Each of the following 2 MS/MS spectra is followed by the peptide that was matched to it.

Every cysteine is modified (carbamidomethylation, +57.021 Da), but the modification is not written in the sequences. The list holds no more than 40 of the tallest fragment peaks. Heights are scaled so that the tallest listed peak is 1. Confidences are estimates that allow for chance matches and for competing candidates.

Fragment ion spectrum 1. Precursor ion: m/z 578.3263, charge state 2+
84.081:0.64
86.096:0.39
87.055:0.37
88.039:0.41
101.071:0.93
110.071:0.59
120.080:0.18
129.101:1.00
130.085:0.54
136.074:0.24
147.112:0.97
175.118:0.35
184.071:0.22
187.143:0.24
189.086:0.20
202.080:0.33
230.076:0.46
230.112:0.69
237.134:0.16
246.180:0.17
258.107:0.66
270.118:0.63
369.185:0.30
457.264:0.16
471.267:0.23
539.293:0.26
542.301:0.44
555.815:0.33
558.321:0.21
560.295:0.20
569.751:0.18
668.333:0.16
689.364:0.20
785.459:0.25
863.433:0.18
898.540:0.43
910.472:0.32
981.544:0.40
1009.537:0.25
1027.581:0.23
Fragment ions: 84.081 [imm K-NH3], 86.096 [imm L/I], 101.071 [a2], 129.101 [y1-H2O], 130.085 [y1-NH3], 147.112 [y1], 230.112 [a3], 246.180 [y2], 258.107 [b3], 558.321 [y6], 785.459 [y8], 898.540 [y9], 910.472 [b10], 981.544 [a11], 1009.537 [b11], 1027.581 [y10]
Top hit: GAELARPGASVK (99%)
Modifications: none | Cleavages seen: 6 of 11 | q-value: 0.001 | Residues whose order the peaks leave open: G1-A2, A5-R6, P7-S10

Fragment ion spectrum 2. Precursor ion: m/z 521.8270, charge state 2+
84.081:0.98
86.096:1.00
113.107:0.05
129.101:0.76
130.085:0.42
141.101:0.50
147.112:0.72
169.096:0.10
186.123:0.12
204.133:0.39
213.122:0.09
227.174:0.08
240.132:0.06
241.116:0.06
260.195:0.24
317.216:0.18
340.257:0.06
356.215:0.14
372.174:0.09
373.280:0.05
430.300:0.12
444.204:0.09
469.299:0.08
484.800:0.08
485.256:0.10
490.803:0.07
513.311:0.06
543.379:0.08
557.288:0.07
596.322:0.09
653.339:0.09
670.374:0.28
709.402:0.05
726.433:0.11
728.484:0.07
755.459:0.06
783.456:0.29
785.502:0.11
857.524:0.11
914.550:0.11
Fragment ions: 84.081 [imm K-NH3], 86.096 [imm L/I], 129.101 [y1-H2O], 130.085 [y1-NH3], 147.112 [y1], 227.174 [internal IL], 240.132 [b2-H2O], 241.116 [b2-NH3], 260.195 [y2], 373.280 [y3], 513.311 [precursor-NH3²⁺], 653.339 [b5-NH3], 670.374 [b5], 755.459 [a6], 783.456 [b6], 785.502 [y6], 914.550 [y7]
Top hit: KEFKHILK (85%)
Modifications: none | Cleavages seen: 5 of 7 | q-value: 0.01 | Residues whose order the peaks leave open: F3-H5

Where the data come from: Proteins were cut into peptides with trypsin. The measurements used Q Exactive as the mass spectrometer and HCD for fragmentation.